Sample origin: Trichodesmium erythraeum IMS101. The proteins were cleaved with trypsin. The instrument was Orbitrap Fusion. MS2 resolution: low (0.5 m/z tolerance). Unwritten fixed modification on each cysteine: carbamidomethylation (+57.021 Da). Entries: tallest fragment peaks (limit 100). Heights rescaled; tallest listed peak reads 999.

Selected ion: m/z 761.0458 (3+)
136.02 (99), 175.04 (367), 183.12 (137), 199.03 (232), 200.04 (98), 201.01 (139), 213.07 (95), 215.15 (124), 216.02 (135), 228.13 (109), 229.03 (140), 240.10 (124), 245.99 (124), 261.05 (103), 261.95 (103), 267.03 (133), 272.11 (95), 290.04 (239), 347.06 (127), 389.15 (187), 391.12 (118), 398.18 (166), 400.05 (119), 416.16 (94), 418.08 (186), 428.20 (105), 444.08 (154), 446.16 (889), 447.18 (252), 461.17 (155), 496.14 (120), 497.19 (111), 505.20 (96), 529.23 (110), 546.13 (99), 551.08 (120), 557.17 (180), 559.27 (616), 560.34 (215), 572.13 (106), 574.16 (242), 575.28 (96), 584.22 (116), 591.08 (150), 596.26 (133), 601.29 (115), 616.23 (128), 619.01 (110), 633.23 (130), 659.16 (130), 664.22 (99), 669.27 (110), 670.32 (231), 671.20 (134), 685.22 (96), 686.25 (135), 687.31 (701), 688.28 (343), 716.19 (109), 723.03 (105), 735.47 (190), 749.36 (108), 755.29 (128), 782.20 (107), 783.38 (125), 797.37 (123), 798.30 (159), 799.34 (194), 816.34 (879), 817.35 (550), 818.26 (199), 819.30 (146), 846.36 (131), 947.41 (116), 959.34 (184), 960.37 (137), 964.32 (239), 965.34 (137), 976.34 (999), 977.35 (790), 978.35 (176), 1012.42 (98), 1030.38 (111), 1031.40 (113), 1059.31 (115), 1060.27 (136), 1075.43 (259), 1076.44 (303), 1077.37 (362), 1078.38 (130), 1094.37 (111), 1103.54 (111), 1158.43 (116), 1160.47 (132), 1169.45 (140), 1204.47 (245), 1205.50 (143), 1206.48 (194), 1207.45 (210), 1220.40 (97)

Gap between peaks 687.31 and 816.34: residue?
The match is glutamate (E): gap 129.03, residue mass 129.04.

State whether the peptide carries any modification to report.
No modifications to list.

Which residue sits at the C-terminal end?
Arginine (R)

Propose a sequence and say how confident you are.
{"MNTNLKDFLEVCEQLGTLR": 0.99}

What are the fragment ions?
y1 175.04, b2 245.99, b3 347.06, y3 389.15, y4-H2O 428.20, b4-NH3 444.08, y4 446.16, y4 13C 447.18, a5 546.13, b5-NH3 557.17, y5 559.27, y5 13C 560.34, b5 574.16, b5 13C 575.28, y11++ 659.16, y6-H2O 669.27, y6-NH3 670.32, y6-NH3 13C 671.20, b6-NH3 685.22, y6 687.31, y6 13C 688.28, y7-H2O or b13++ 798.30, y7-NH3 or b7-H2O 799.34, y7 816.34, b8 964.32, b8 13C 965.34, y8 976.34, y8 13C 977.35, y9 or y18++ 1075.43, b9 1077.37, b9 13C 1078.38, y10 1204.47, y10 13C 1205.50, b10 1206.48

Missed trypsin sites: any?
Missed sites: 1, after K6.